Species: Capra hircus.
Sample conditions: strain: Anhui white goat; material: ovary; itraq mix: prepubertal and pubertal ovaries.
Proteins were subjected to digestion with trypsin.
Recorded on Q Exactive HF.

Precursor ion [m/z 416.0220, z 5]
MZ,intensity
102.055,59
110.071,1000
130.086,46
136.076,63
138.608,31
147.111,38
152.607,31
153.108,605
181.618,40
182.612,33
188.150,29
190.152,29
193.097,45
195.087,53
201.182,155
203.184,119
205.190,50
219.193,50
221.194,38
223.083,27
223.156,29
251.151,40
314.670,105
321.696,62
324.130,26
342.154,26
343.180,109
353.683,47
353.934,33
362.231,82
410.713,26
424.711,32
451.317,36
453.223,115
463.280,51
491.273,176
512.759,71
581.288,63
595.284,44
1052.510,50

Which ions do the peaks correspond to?
102.06 -> imm(E), 110.07 -> imm(H), 136.08 -> imm(Y), 195.09 -> internal HG, 223.16 -> internal HL-CO, 251.15 -> internal HL, 314.67 -> b3(2+), 324.13 -> internal EHG, 342.15 -> internal GFH, 343.18 -> b4(2+), 362.23 -> b1, 424.71 -> b5(2+), 451.32 -> y1, 453.22 -> b6(2+), 463.28 -> a2, 491.27 -> b2, 595.28 -> b8(2+), 1052.51 -> b7

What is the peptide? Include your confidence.
[iTRAQ8plex]-GEHGYGFHLHGEK[iTRAQ8plex] [99%]

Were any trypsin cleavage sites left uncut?
None were missed.

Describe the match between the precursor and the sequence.
The calculated value is m/z 416.0232, and the resulting error is -3.0 ppm.

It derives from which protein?
Na(+)/H(+) exchange regulatory cofactor NHE-RF (NHERF2, A0A452EVV7), residues 17 to 29.

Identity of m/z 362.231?
m/z 362.231 is identified as b1, representing the first residue (G), charge 1+.